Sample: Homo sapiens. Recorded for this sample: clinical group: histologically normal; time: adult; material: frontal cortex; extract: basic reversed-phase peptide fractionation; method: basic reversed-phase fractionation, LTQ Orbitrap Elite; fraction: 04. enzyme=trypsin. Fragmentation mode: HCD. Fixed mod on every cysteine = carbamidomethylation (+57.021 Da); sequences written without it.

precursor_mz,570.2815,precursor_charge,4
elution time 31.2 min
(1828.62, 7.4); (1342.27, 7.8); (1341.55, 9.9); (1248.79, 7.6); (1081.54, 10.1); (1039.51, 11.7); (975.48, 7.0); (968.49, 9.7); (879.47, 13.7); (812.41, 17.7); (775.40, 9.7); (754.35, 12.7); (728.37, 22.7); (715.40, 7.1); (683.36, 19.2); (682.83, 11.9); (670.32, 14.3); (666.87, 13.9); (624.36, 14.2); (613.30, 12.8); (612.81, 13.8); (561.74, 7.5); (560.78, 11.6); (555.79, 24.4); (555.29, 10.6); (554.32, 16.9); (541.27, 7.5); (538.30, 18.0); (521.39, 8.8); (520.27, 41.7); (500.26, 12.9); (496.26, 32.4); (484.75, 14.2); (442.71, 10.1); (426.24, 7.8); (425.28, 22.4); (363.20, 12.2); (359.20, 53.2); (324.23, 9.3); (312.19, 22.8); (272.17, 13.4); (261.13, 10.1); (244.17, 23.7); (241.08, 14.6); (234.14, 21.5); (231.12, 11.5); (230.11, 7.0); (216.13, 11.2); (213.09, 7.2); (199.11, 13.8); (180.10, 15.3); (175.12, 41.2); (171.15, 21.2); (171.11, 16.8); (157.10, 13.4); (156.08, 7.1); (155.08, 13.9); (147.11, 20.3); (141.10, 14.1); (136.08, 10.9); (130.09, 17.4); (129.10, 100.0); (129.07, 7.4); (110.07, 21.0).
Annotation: 359.20 = y3 | 520.27 = y9^2 | 175.12 = y1 | 496.26 = y4 | 555.79 = y10^2 | 312.19 = b3 | 425.28 = b4 | 110.07 = Imm-H | 683.36 = b6 | 812.41 = b7 | 554.32 = b5 | 171.11 = a2 | 624.36 = y5 | 484.75 = y8^2 | 612.81 = y11^2 | 199.11 = b2 | 968.49 = y8 | 324.23 = internal PII
Ranked matches:
* TPIIEEEQNNAAN[Deamidated]TQKHPSR (prob. 65%)
* TPIIEEEQNNAANTQ[Deamidated]KHPSR (prob. 35%)
Too few site-determining ions to place the modification firmly.
Protein match: Oxidation resistance protein 1 (OXR1, Q8N573)
Location: 45-64